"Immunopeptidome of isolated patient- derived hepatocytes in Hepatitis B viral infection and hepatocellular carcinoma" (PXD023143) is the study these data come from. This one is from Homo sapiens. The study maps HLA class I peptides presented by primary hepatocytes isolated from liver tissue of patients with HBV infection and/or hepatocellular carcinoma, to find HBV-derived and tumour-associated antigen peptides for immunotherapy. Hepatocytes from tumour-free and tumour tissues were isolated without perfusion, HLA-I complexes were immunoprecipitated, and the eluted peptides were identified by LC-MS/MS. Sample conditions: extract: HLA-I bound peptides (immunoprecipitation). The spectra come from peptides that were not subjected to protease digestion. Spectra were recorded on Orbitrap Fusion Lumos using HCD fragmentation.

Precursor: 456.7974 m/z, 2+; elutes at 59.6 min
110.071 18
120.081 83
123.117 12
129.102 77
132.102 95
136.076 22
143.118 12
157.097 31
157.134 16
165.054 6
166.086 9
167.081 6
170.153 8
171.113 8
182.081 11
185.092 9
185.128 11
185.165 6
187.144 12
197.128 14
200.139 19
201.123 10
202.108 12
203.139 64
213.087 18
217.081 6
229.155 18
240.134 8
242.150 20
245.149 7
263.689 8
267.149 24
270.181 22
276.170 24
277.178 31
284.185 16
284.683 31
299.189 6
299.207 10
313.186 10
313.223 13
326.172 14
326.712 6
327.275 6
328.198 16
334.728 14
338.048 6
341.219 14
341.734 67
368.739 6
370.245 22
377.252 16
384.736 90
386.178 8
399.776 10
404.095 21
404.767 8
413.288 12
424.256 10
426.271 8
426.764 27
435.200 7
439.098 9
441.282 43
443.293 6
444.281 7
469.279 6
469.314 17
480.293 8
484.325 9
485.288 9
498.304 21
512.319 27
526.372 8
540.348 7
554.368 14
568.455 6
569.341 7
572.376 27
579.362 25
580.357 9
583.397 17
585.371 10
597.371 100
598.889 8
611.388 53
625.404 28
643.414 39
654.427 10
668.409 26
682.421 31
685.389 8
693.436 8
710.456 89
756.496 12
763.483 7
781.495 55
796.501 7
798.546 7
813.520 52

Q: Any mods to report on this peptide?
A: No modification to report.

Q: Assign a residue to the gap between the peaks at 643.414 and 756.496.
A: Delta = 113.082; match: leucine or isoleucine (L/I) (residue mass 113.084).

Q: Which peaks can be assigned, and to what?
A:
ion	m/z
y1 +L	132.10
y2 +A	203.14
y4 +QI	444.28
y5 +K	572.38
y6 +A	643.41
y7 +L	756.50
y8 +G	813.52
b2 +VG	157.10
b3 +L	270.18
b4 +A	341.22
b5 +K	469.31
b6 +Q	597.37
b6++	299.19
b7 +I	710.46
b8 +A	781.50
y2-H2O	185.13
y4-H2O	426.27
b6-H2O	579.36
b7-NH3	693.44
b8-H2O	763.48
a2	129.10
a4	313.22
int GLA	242.15
int QIA	313.19
int AKQ	328.20
int KQI	370.25
int LAKQ	441.28

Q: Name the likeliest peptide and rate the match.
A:
1. VGLAKQIAL (99%)